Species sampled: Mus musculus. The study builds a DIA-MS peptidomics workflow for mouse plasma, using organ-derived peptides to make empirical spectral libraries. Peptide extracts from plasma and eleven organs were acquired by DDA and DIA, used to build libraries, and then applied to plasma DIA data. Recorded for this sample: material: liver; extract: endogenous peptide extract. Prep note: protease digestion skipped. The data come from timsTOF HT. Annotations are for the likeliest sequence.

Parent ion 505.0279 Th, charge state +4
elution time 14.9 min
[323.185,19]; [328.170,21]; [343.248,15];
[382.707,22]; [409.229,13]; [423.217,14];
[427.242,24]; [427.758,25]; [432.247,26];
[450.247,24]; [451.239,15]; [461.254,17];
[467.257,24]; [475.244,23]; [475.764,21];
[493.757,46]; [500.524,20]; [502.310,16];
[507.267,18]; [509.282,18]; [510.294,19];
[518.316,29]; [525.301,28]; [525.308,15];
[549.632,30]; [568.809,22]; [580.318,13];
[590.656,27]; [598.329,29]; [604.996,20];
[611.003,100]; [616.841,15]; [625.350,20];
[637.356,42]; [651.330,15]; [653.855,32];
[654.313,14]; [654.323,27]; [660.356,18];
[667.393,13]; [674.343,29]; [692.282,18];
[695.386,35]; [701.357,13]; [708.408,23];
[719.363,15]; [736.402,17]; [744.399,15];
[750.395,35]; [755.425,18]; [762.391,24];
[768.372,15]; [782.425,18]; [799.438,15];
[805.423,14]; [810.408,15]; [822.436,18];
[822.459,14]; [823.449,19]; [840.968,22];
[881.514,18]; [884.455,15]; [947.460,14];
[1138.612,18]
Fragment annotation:
m/z 708.408: y5
m/z 822.436: y6
m/z 568.809: y9^2+
m/z 625.350: y10^2+
m/z 653.855: y11^2+
m/z 823.449: y14^2+
m/z 611.003: y16^3+
m/z 509.282: b5
m/z 598.329: b12^2+
m/z 805.423: y6-NH3
m/z 616.841: y10-NH3^2+
m/z 695.386: y12-H2O^2+
m/z 750.395: b8-H2O
m/z 432.247: b9-H2O^2+
m/z 475.764: b10-H2O^2+
m/z 500.524: precursor-H2O^4+
m/z 323.185: internal KGH
Peptide call: SVKGHTTGLSLNNERLYK (90%)
Formula: C87H145N27O28; Calculated mass: 2016.0752 Da; Share of listed intensity explained: 33%; Protein: Microsomal triglyceride transfer protein large subunit (Mttp, O08601); Protein positions: 18-35; Neutral mass: 2016.082 Da